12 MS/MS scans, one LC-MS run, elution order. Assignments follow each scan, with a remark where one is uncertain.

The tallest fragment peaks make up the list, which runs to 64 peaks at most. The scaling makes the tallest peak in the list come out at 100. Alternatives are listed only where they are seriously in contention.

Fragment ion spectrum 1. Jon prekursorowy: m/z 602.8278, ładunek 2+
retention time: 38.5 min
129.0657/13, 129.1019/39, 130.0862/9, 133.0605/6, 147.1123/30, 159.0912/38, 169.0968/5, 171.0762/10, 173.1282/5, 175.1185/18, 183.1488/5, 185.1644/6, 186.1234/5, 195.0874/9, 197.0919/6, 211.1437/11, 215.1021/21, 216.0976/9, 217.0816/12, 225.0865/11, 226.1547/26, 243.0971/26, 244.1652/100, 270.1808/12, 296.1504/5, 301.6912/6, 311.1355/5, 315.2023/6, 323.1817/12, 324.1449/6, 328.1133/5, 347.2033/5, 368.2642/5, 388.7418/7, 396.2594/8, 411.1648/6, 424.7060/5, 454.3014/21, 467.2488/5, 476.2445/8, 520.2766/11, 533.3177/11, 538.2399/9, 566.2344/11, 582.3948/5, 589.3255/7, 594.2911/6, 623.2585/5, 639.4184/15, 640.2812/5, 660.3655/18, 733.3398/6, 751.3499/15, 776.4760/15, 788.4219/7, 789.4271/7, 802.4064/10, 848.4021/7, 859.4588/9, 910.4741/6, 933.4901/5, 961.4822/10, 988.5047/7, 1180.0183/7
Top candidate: [+26.0157]-ESWHGKPLPK
Reliability: medium
Lower-ranked matches: nothing close
Ion assignments: 147.11 (y1), 244.17 (y2), 454.30 (y4), 582.39 (y5), 639.42 (y6), 776.48 (y7), 388.74 (y7^2+), 243.10 (b2), 566.23 (b4), 623.26 (b5), 751.35 (b6), 848.40 (b7), 424.71 (b7^2+), 961.48 (b8), 129.10 (y1-18), 130.09 (y1-17), 226.15 (y2-18), 225.09 (b2-18), 411.16 (b3-18), 733.34 (b6-18), 215.10 (a2), 538.24 (a4), 933.49 (a8), 183.15 (int(PL-28)), 186.12 (int(GK)), 195.09 (int(HG)), 211.14 (int(PL)), 296.15 (int(WH-28)), 323.18 (int(HGK)), 324.14 (int(WH)), 396.26 (int(GKPL)), 159.09 (immonium W)

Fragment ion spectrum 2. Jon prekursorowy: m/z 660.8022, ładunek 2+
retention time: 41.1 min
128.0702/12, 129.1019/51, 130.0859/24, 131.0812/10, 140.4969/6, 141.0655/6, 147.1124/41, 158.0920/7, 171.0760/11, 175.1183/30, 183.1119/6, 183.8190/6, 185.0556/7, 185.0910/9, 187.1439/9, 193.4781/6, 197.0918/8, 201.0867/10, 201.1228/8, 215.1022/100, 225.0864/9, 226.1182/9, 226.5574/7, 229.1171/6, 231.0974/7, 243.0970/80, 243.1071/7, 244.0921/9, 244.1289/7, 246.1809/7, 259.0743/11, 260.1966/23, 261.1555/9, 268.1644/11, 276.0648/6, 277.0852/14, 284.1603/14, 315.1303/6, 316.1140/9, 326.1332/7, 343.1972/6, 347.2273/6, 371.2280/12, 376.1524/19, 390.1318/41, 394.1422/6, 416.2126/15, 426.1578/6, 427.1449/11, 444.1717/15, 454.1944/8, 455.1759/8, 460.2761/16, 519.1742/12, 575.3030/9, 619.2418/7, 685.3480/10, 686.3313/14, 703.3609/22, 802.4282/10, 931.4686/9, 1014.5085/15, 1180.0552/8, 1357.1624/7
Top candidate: [+26.0157]-SEM[+15.9949]EVQDAELK
Reliability: fairly high
Lower-ranked matches: nothing close
Modifications: an acetaldehyde adduct on the N-terminus and oxidation on M3; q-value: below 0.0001; Organism: Homo sapiens
Ion assignments: 147.11 (y1), 260.20 (y2), 460.28 (y4), 575.30 (y5), 703.36 (y6), 802.43 (y7), 931.47 (y8), 243.10 (b2), 390.13 (b3), 519.17 (b4), 129.10 (y1-18), 130.09 (y1-17), 371.23 (y3-18), 685.35 (y6-18), 686.33 (y6-17), 1014.51 (y9-64), 225.09 (b2-18), 326.13 (b3-64), 455.18 (b4-64), 215.10 (a2), 201.09 (int(AE)), 201.12 (int(EV-28)), 229.12 (int(EV)), 244.09 (int(QD)), 259.07 (int(EM[+15.9949]-18)), 277.09 (int(EM[+15.9949])), 315.13 (int(QDA)), 316.11 (int(DAE)), 376.15 (int(M[+15.9949]EV)), 444.17 (int(QDAE))

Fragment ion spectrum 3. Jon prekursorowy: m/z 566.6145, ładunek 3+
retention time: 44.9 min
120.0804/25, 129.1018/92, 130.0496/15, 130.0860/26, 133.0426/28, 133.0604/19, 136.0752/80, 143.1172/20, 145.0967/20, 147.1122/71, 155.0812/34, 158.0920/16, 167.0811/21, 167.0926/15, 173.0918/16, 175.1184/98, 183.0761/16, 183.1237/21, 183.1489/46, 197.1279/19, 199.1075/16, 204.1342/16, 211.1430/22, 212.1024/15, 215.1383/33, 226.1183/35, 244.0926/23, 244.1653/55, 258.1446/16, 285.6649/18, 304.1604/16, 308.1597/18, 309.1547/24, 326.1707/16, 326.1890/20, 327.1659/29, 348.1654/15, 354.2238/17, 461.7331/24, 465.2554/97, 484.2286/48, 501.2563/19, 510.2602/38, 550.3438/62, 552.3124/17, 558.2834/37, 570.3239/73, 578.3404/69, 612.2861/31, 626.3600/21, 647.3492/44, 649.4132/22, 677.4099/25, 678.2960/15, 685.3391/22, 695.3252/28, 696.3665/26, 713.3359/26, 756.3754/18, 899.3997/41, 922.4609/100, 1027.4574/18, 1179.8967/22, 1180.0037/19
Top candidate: [+26.0157]-RWDQTADQTPGATPK
Reliability: medium
Lower-ranked matches: nothing close
Ion assignments: 147.11 (y1), 244.17 (y2), 570.32 (y6), 285.66 (y6^2+), 183.12 (b1), 484.23 (b3), 612.29 (b4), 713.34 (b5), 899.40 (b7), 1027.46 (b8), 129.10 (y1-18), 130.09 (y1-17), 552.31 (y6-18), 695.33 (b5-18), 348.17 (b5-18^2+), 685.34 (a5), 226.12 (int(PGA)), 309.15 (int(QTP-18)), 327.17 (int(QTP))

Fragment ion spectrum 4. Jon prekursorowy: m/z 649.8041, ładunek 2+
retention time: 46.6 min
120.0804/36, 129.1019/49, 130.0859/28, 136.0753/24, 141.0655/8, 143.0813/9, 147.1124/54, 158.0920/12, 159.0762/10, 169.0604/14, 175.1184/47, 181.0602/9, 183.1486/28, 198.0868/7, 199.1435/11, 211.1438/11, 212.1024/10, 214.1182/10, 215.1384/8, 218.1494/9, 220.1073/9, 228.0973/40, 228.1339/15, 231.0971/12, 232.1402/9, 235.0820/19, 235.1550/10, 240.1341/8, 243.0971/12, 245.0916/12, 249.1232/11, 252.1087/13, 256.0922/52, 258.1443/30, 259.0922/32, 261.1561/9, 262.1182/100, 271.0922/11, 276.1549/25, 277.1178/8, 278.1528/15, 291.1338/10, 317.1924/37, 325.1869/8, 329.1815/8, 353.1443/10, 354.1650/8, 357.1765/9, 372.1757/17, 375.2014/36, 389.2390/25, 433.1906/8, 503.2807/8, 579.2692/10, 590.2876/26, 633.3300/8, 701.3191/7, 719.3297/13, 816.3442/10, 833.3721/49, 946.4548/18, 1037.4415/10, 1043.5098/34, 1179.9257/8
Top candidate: [+26.0157]-DNPLNEGTDAAR
Reliability: fairly high
Lower-ranked matches: nothing close
Modifications: an acetaldehyde adduct on the N-terminus; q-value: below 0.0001; Organism: Homo sapiens
Ion assignments: 175.12 (y1), 317.19 (y3), 590.29 (y6), 719.33 (y7), 833.37 (y8), 946.45 (y9), 1043.51 (y10), 256.09 (b2), 353.14 (b3), 158.09 (y1-17), 701.32 (y7-18), 816.34 (y8-17), 228.10 (a2), 325.19 (int(NPL)), 357.18 (int(LNE))

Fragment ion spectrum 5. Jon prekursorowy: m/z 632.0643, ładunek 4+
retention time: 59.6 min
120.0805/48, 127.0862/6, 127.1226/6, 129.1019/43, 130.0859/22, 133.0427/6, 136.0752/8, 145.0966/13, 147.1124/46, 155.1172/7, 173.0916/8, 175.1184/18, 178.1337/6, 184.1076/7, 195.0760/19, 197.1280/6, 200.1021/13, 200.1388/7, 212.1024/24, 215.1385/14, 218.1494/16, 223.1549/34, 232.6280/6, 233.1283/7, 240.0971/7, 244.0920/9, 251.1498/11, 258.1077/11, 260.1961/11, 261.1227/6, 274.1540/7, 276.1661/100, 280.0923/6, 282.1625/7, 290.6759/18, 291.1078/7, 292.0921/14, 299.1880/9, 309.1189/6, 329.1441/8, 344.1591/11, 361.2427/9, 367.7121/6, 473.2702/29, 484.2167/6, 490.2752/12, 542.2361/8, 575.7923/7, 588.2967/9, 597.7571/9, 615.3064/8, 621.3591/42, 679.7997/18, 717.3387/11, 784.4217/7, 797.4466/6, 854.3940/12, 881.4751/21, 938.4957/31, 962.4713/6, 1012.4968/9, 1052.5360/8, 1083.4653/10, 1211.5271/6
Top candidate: [+26.0157]-KKDQVTAQEIFQDNHEDGPTAK
Reliability: medium
Lower-ranked matches: nothing close
Ion assignments: 147.11 (y1), 218.15 (y2), 473.27 (y5), 588.30 (y6), 717.34 (y7), 854.39 (y8), 1083.47 (y10), 542.24 (y10^2+), 1211.53 (y11), 679.80 (y12^2+), 155.12 (b1), 797.45 (b7), 129.10 (y1-18), 130.09 (y1-17), 200.14 (y2-18), 597.76 (y11-17^2+), 127.12 (a1), 329.14 (int(AQE)), 120.08 (immonium F)

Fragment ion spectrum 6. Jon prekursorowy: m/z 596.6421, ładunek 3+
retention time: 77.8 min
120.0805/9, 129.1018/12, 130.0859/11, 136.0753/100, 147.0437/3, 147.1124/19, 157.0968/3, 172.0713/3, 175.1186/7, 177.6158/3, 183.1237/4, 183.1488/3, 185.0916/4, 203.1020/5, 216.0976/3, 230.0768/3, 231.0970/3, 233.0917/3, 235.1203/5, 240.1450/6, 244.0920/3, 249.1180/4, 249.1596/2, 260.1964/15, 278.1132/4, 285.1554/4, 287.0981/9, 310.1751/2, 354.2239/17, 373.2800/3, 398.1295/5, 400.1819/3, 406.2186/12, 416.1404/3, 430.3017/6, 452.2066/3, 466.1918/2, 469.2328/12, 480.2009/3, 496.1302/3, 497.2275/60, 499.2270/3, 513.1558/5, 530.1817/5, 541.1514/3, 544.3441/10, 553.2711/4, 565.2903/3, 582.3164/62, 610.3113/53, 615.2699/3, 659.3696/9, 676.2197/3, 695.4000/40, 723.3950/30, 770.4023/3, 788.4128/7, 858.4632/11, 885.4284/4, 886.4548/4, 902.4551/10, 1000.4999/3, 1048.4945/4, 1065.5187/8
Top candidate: [+26.0157]-RGPC[+57.0215]IIYNEDNGIIK
Reliability: fairly high
Lower-ranked matches: nothing close
Modifications: an acetaldehyde adduct on the N-terminus and carbamidomethylation on C4; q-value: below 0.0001; Organism: Homo sapiens
Ion assignments: 147.11 (y1), 260.20 (y2), 373.28 (y3), 430.30 (y4), 544.34 (y5), 659.37 (y6), 788.41 (y7), 902.46 (y8), 1065.52 (y9), 183.12 (b1), 240.15 (b2), 497.23 (b4), 249.12 (b4^2+), 610.31 (b5), 723.40 (b6), 886.45 (b7), 1000.50 (b8), 129.10 (y1-18), 130.09 (y1-17), 770.40 (y7-18), 885.43 (y8-17), 1048.49 (y9-17), 480.20 (b4-17), 469.23 (a4), 582.32 (a5), 695.40 (a6), 858.46 (a7), 172.07 (int(NG)), 216.10 (int(NE-28)), 230.08 (int(DN)), 244.09 (int(NE)), 278.11 (int(YN)), 285.16 (int(NGI)), 287.10 (int(DNG)), 400.18 (int(DNGI)), 416.14 (int(EDNG)), 136.08 (immonium Y)

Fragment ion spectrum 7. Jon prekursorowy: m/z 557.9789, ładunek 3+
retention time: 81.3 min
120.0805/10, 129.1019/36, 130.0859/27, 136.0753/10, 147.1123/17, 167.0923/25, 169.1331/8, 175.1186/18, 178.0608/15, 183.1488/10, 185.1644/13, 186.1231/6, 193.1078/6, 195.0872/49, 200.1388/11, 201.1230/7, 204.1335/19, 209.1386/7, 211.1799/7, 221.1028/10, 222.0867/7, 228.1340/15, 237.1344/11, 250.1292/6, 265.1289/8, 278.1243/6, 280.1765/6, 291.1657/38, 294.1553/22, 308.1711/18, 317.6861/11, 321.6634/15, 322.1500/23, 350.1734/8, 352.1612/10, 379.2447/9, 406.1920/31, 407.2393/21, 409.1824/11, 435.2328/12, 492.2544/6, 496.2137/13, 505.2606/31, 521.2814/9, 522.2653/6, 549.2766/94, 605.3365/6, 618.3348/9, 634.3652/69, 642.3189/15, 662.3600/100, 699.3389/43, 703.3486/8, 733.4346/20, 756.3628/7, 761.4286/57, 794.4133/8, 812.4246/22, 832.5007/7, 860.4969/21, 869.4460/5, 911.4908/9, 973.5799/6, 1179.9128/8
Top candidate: ISVKFDAVIGYK[+57.0215]M[+15.9949]K
Reliability: medium
Lower-ranked matches: nothing close
Ion assignments: 147.11 (y1), 642.32 (y4), 321.66 (y4^2+), 699.34 (y5), 350.17 (y5^2+), 812.42 (y6), 911.49 (y7), 549.28 (y9^2+), 201.12 (b2), 761.43 (b7), 860.50 (b8), 973.58 (b9), 129.10 (y1-18), 130.09 (y1-17), 496.21 (int(YK[+57.0215]M[+15.9949])), 120.08 (immonium F), 136.08 (immonium Y)

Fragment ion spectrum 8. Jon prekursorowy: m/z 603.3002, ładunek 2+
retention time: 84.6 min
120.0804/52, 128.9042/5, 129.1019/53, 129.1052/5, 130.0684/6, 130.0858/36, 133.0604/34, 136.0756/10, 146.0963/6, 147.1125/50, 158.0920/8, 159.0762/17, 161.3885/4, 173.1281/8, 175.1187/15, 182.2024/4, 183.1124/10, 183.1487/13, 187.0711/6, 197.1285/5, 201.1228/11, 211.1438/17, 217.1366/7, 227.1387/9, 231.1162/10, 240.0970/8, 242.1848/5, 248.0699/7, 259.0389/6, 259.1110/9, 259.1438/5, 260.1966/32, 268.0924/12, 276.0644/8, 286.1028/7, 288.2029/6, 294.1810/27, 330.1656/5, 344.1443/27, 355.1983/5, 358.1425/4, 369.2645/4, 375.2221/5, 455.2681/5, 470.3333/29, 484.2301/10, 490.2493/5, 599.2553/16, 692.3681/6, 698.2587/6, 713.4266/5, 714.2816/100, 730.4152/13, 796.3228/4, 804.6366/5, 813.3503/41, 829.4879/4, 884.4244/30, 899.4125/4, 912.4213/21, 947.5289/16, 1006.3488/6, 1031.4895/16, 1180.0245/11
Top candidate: [+26.0157]-RWDDDVVFK
Reliability: medium
Lower-ranked matches: nothing close
Ion assignments: 147.11 (y1), 294.18 (y2), 484.23 (b3), 599.26 (b4), 714.28 (b5), 813.35 (b6), 912.42 (b7), 129.10 (y1-18), 130.09 (y1-17), 796.32 (b6-17), 884.42 (a7), 120.08 (immonium F)

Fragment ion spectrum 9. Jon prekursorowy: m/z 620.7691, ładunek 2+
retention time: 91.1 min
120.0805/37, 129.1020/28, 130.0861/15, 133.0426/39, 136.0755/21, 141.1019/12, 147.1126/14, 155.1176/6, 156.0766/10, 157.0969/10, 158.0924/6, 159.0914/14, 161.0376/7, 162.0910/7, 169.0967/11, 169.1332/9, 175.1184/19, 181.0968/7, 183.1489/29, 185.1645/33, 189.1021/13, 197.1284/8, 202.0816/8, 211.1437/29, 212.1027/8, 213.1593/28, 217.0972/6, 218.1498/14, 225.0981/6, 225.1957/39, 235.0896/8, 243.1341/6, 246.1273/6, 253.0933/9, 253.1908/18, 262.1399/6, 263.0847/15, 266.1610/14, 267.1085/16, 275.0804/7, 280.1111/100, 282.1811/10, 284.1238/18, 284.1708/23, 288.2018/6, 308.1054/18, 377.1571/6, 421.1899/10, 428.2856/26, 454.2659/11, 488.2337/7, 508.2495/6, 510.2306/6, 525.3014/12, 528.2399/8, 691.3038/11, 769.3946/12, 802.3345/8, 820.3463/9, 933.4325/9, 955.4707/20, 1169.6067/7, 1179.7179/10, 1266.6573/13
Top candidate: C[+57.0215]FLEYEDHK
Reliability: high
Lower-ranked matches: nothing close
Modifications: carbamidomethylation on C1; Molecular formula: C55H77N13O18S; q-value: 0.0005
Ion assignments: 147.11 (y1), 284.17 (y2), 528.24 (y4), 691.30 (y5), 820.35 (y6), 933.43 (y7), 308.11 (b2), 421.19 (b3), 129.10 (y1-18), 130.09 (y1-17), 266.16 (y2-18), 510.23 (y4-18), 802.33 (y6-18), 133.04 (a1), 280.11 (a2), 120.08 (immonium F), 136.08 (immonium Y)

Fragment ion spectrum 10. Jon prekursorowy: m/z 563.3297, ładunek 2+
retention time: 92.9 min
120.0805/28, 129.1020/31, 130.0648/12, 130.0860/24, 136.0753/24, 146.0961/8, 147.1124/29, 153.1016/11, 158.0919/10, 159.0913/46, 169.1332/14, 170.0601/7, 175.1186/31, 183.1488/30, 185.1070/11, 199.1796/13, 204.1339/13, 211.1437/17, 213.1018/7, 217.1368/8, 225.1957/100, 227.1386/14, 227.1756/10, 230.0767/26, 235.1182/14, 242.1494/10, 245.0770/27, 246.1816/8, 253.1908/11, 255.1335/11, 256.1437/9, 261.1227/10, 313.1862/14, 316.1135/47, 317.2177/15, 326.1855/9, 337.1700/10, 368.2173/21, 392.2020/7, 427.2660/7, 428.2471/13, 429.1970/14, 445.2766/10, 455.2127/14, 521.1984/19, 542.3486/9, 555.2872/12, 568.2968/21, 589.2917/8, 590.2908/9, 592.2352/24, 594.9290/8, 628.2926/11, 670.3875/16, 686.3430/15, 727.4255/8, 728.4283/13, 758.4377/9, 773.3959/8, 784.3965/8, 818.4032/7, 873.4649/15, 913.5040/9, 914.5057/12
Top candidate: [+26.0157]-LLDEAIQAVK
Reliability: fairly high
Lower-ranked matches: nothing close
Modifications: an acetaldehyde adduct on the N-terminus; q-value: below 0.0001; Organism: Homo sapiens
Ion assignments: 147.11 (y1), 246.18 (y2), 317.22 (y3), 445.28 (y4), 758.44 (y7), 873.46 (y8), 253.19 (b2), 368.22 (b3), 568.30 (b5), 129.10 (y1-18), 130.09 (y1-17), 427.27 (y4-18), 428.25 (y4-17), 225.20 (a2), 313.19 (int(AIQ)), 316.11 (int(DEA)), 429.20 (int(LDEA))

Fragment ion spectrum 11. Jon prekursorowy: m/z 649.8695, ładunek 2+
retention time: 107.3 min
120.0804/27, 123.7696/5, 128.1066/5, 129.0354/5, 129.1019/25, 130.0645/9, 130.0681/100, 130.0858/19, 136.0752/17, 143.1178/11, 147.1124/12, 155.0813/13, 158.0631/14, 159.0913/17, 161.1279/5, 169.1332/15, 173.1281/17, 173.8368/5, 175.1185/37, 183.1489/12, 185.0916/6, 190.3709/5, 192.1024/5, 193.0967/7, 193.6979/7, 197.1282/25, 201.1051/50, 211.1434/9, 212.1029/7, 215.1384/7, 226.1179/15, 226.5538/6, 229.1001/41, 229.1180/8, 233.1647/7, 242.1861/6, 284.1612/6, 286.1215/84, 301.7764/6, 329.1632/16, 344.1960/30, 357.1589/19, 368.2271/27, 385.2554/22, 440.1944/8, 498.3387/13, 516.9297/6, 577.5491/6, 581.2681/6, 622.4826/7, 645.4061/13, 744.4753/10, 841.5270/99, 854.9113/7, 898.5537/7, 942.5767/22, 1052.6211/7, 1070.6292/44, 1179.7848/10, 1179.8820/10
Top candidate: [+26.0157]-MAGATPVFIPLR
Reliability: fairly high
Lower-ranked matches: nothing close
Modifications: an acetaldehyde adduct on the N-terminus; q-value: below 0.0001; Organism: Homo sapiens
Ion assignments: 175.12 (y1), 385.26 (y3), 498.34 (y4), 645.41 (y5), 744.48 (y6), 841.53 (y7), 942.58 (y8), 1070.63 (y10), 158.06 (b1), 229.10 (b2), 286.12 (b3), 357.16 (b4), 368.23 (y3-17), 1052.62 (y10-18), 440.19 (b5-18), 130.07 (a1), 201.11 (a2), 329.16 (a4), 169.13 (int(PV-28)), 183.15 (int(IP-28)), 197.13 (int(PV)), 211.14 (int(IP)), 344.20 (int(PVF)), 120.08 (immonium F)

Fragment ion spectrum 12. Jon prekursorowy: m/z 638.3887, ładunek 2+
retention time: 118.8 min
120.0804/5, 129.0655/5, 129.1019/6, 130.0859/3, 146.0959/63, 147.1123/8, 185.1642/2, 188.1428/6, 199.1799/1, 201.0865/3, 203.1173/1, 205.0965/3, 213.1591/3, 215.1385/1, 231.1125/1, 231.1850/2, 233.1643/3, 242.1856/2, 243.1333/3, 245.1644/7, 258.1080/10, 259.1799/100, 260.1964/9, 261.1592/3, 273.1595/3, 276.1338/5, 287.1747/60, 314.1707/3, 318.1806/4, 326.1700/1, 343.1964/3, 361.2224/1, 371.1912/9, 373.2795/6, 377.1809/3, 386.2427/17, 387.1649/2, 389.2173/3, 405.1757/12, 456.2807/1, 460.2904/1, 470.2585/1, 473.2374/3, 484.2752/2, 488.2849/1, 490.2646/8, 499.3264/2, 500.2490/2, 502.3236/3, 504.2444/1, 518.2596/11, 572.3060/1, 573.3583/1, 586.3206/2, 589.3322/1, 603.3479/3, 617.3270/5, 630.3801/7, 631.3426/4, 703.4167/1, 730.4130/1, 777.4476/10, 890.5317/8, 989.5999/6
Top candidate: [+26.0157]-LFVLFGAEILK
Reliability: fairly high
Lower-ranked matches: nothing close
Modifications: an acetaldehyde adduct on the N-terminus; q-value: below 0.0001; Organism: Homo sapiens
Ion assignments: 147.11 (y1), 260.20 (y2), 373.28 (y3), 502.32 (y4), 573.36 (y5), 630.38 (y6), 777.45 (y7), 890.53 (y8), 989.60 (y9), 287.17 (b2), 386.24 (b3), 499.33 (b4), 703.42 (b6), 129.10 (y1-18), 130.09 (y1-17), 242.19 (y2-18), 259.18 (a2), 129.07 (int(GA)), 185.16 (int(VL-28)), 201.09 (int(AE)), 205.10 (int(FG)), 213.16 (int(VL)), 215.14 (int(EI-28)), 233.16 (int(LF-28)), 243.13 (int(EI)), 258.11 (int(GAE)), 261.16 (int(LF)), 276.13 (int(FGA)), 314.17 (int(AEI)), 318.18 (int(LFG)), 371.19 (int(GAEI)), 389.22 (int(LFGA)), 405.18 (int(FGAE)), 120.08 (immonium F)

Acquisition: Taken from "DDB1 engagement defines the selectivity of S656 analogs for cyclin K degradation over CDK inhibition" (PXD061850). Sample species: Homo sapiens. Protease for the digest: trypsin. These are HCD spectra acquired on Q Exactive HF.